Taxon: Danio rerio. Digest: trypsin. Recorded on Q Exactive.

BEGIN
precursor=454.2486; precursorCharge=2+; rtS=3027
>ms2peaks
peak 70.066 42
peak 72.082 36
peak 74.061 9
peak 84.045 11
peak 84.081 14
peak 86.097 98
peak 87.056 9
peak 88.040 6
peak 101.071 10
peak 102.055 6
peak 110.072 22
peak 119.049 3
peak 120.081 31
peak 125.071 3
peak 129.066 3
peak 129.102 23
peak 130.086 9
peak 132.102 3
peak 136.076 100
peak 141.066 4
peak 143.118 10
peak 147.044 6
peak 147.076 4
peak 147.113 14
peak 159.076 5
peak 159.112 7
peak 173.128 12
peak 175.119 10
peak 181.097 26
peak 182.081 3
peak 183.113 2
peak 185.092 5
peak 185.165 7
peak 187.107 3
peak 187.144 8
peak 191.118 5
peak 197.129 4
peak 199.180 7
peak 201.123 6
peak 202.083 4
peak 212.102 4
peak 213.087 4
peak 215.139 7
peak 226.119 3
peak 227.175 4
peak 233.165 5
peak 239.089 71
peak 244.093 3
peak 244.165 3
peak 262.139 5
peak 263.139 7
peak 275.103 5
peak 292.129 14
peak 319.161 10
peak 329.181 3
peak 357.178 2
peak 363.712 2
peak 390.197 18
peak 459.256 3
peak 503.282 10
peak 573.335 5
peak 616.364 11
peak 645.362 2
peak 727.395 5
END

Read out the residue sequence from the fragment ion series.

The precursor m/z of 454.2486 at charge 2+ translates to a neutral mass of 906.483 Da.

The y series goes from the C-terminus, and its starting value is water plus a proton (19.018):
y1 147.113: +128.095 = K
y2 262.139: +115.026 = D
y3 319.161: +57.022 = G
y4 390.197: +71.036 = A
y5 503.282: +113.085 = L/I
y6 616.364: +113.082 = L/I
From the last y ion to the whole peptide (MH+): 291.13 = a gap that may be Q + Y (this step gives no order)

That gives (291.13 Da)LLAGDK; these steps do not settle the rest. Leu and Ile weigh the same, so both are written L.

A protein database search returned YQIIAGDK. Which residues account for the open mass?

291.13 Da is YQ, whose residues add up to 291.122.
Total: 906.481 Da calculated, 906.483 Da from the precursor.

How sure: very high
Marked peaks: Q-NH3 immonium (84.045) | K-NH3 immonium (84.081) | L/I immonium (86.097) | D immonium (88.040) | Q immonium (101.071) | y1-H2O (129.102) | y1-NH3 (130.086) | Y immonium (136.076) | y1 (147.113) | internal AGD (244.093) | y2 (262.139) | b2-NH3 (275.103) | b2 (292.129) | y3 (319.161) | internal IAGD (357.178) | y7-H2O^2 (363.712) | y4 (390.197) | y5 (503.282) | y6 (616.364) | y7-NH3 (727.395)